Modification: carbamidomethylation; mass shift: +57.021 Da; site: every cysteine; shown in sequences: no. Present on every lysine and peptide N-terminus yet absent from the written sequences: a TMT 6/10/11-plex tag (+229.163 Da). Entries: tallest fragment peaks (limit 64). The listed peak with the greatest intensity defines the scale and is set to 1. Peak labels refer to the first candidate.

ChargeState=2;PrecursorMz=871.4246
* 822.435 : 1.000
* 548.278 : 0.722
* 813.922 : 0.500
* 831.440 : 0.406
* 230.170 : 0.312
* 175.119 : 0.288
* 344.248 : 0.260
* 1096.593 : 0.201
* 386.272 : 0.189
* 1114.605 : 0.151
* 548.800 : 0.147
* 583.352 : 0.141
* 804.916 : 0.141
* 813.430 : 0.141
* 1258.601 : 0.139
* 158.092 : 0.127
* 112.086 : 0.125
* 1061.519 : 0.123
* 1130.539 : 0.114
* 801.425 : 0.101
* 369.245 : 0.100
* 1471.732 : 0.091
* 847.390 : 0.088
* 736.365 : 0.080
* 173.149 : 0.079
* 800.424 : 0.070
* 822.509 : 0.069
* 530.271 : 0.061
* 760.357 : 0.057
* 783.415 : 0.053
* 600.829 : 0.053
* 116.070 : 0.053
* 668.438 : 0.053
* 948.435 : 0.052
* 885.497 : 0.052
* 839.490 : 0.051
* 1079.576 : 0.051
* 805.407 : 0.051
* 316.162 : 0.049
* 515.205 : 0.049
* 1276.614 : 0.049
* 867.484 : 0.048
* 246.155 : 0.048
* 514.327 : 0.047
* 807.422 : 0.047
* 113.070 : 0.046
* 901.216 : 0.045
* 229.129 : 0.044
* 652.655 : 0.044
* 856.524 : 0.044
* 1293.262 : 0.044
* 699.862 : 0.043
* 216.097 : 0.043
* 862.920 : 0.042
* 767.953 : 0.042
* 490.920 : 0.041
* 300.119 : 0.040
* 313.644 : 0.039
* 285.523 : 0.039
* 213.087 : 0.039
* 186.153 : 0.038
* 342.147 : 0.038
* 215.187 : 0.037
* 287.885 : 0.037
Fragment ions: {"175.12": "y1", "246.16": "y2", "548.28": "y5", "760.36": "y7", "847.39": "y8", "948.44": "y9", "1061.52": "y10", "386.27": "b1", "514.33": "b2", "158.09": "y1-NH3", "229.13": "y2-NH3", "316.16": "y3-NH3", "530.27": "y5-H2O", "1130.54": "y11-H3PO4", "1258.60": "y12-H3PO4", "583.35": "b3-H3PO4", "1096.59": "b8-H3PO4", "548.80": "b8-H3PO4^2+", "699.86": "b11-H3PO4^2+", "822.44": "parent-H3PO4^2+", "213.09": "internal PD", "216.10": "internal SQ", "300.12": "internal SPD", "515.21": "internal PDSQS", "112.09": "imm. R-NH3", "230.17": "intact tag"}
First choice: RQS[Phospho]LTSPDSQSAR
Confidence in the match: 99%
Next best: none close
Molecular formula: C64[13C]4H118N22[15N]O28P
Explained intensity: 56%
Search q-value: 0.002
Organism: Homo sapiens
Neutral mass: 1740.835 Da
Stretches of unproven order: P7-D8, S9-S11

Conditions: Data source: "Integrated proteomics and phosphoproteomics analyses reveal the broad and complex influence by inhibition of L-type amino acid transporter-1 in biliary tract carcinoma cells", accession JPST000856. The biological source of the sample is Homo sapiens. Sample conditions: strain: KKU-055; material: biliary tract cancer cells; extract: IMAC phosphopeptide enrichment. Digestion was done with trypsin. Acquisition instrument: Q Exactive.